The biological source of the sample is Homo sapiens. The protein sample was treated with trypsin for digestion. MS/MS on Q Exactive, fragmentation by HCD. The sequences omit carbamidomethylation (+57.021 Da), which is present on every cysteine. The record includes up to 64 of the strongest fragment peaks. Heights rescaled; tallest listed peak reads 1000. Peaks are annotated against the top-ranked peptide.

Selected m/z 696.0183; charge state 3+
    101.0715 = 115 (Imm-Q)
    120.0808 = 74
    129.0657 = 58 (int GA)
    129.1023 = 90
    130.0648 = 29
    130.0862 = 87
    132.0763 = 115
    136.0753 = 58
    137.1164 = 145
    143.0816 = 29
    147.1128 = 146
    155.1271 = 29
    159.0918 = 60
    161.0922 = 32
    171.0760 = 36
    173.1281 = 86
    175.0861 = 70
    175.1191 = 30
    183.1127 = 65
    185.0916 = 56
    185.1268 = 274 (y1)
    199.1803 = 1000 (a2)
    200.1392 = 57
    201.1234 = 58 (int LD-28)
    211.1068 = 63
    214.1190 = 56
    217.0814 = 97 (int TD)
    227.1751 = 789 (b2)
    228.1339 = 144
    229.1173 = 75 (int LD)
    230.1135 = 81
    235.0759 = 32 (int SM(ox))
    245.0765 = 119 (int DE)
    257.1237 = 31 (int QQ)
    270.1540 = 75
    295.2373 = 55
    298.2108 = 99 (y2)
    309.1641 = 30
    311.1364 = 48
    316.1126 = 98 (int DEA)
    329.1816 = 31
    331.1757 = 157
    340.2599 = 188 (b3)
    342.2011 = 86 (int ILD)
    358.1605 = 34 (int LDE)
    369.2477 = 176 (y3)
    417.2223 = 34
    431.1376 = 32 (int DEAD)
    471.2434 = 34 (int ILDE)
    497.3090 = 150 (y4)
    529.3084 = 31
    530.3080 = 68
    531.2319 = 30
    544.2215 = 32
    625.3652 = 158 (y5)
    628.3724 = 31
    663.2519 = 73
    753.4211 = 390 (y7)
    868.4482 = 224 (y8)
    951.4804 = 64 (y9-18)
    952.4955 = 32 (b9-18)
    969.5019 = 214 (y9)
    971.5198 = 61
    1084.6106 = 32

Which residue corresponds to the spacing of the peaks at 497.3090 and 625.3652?
Spacing 128.0562 -> glutamine (Q), residue mass 128.0586.

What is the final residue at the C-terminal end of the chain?
Arginine, R.

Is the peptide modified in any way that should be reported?
Yes, specifically oxidation on M10 and a heavy SILAC label on R19.

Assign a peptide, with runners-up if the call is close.
IIILDEADSM(ox)TDGAQQALR(+10) (0.99)

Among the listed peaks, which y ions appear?
y1, y2, y3, y4, y5, y7, y8 and y9.